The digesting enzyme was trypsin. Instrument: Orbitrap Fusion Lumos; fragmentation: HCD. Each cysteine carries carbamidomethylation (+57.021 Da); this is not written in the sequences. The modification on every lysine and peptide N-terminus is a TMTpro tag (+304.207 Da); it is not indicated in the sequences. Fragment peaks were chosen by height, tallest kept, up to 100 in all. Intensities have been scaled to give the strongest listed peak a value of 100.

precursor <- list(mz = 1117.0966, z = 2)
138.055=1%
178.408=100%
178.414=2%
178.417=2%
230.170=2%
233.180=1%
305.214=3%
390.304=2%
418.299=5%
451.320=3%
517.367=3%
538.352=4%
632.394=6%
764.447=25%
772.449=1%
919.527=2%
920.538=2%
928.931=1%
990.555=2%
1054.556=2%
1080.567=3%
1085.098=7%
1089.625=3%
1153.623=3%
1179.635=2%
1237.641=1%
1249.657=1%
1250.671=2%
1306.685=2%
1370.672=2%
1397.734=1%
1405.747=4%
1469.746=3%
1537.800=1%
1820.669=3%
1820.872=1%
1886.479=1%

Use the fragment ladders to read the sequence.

Precursor neutral mass is 2232.179 Da (m/z 1117.0966, charge state 2+).

y ladder, read from the C-terminal end, beginning with water plus a proton (19.018):
y1 451.320: +432.302 = K(+304.21)
y2 538.352: +87.032 = S
y4 764.447: +226.095 = a gap (could be E + P, in either order)
y 920.538: +156.091 = a gap (could be R, or G + V, in either order)
y 1080.567: +160.029 = C(+57.02)
y 1179.635: +99.068 = V
y 1250.671: +71.036 = A
y 1397.734: +147.063 = F
From the last y ion to the whole peptide (MH+): 835.45 = a stretch of undetermined residues

b ions read from the N-terminal end; the starting point is a proton (1.007):
b1 418.299: +417.292 = L/I with the terminal +304.21
b2 517.367: +99.068 = V
b3 632.394: +115.027 = D
b 1054.556: +422.162 = a stretch of undetermined residues
b 1153.623: +99.067 = V
b 1370.672: +217.049 = a gap (could be C(+57.02) + G, in either order)
b 1469.746: +99.074 = V

Between the cleavages of b 632.394 and y 1397.734, by the precursor mass: 204.07 = a gap (could be G + M(+15.99), in either order)
Between the cleavages of b 1370.672 and y 920.538, by the precursor mass: 57.02 = G

That gives LVD{204.07}FAVCGV{226.095}SK; these steps do not settle the rest. L is written for L/I.

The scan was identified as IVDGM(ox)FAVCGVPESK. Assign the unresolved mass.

204.07 Da is GM(ox), whose residues add up to 204.057.
226.095 Da is PE, whose residues add up to 226.095.
Its calculated mass is 2232.178 Da, and the precursor gives 2232.179.

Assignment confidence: 99%
Matched peaks: 764.447 = y4+, 1085.098 = p-CH4SO++, 632.394 = b3+, 418.299 = b1+, 1405.747 = b11-CH4SO+, 538.352 = y2+, 1080.567 = y7+, 1153.623 = b8+, 1469.746 = b11+, 517.367 = b2+, 1089.625 = b8-CH4SO+, 305.214 = tag ion, 451.320 = y1+, 390.304 = a1+, 990.555 = b7-CH4SO+, 1179.635 = y8+, 1306.685 = b10-CH4SO+, 1054.556 = b7+, 920.538 = y6+, 1370.672 = b10+, 919.527 = b6-CH4SO+, 1250.671 = y9+, 1249.657 = b9-CH4SO+, 1397.734 = y10+, 1537.800 = y12-CH4SO+, 772.449 = b5-CH4SO+